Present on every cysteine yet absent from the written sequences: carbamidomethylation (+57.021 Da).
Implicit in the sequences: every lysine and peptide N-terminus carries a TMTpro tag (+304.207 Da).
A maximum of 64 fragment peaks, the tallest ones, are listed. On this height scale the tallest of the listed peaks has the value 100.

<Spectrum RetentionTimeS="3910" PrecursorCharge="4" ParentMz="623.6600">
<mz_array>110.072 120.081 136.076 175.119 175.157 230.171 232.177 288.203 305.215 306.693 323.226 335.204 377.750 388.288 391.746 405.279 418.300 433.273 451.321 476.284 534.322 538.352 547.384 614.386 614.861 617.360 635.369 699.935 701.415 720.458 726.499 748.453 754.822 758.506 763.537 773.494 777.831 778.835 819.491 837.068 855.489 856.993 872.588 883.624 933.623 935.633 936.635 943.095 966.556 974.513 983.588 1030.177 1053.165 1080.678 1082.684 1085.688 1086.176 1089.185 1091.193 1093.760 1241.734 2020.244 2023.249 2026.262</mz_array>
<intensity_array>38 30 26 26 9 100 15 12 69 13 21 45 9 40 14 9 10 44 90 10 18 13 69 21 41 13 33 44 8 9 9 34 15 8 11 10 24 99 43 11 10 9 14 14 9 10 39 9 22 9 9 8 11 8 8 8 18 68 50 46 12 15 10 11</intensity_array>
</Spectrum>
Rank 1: QTTLAFKPIKK, probability 99%
Elemental formula: C92[13C]28H203N19[15N]8O27 | Monoisotopic mass: 2490.6044 Da | Error: +2.6 ppm | Matched intensity: 40% | Bond coverage: 9 of 10 | Protein match: DNA topoisomerase 2-alpha (TOP2A, P11388) | Observed mass: 2490.611 Da | Residues the ladder does not order: P8-I9
Matched peaks:
| m/z | ion |
|---|---|
| 451.321 | y(1)+ |
| 305.215 | tag ion |
| 547.384 | y(4)++ |
| 1093.760 | y(4)+ |
| 699.935 | b(7)++ |
| 433.273 | b(1)+ |
| 819.491 | b(5)+ |
| 748.453 | b(4)+ |
| 635.369 | b(3)+ |
| 120.081 | F immonium |
| 966.556 | b(6)+ |
| 534.322 | b(2)+ |
| 872.588 | y(7)++ |
| 883.624 | y(2)+ |
| 617.360 | b(3)-H2O+ |
| 763.537 | y(5)++ |
| 837.068 | y(6)++ |
| 720.458 | a(4)+ |
| 405.279 | a(1)+ |
| 1030.177 | y(10)++ |

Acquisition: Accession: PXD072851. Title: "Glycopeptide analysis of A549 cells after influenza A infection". The sample: organism: Homo sapiens; influenza A virus; strain: A549; material: cells; fraction: F13. The digest was prepared with trypsin. Fragmentation | HCD.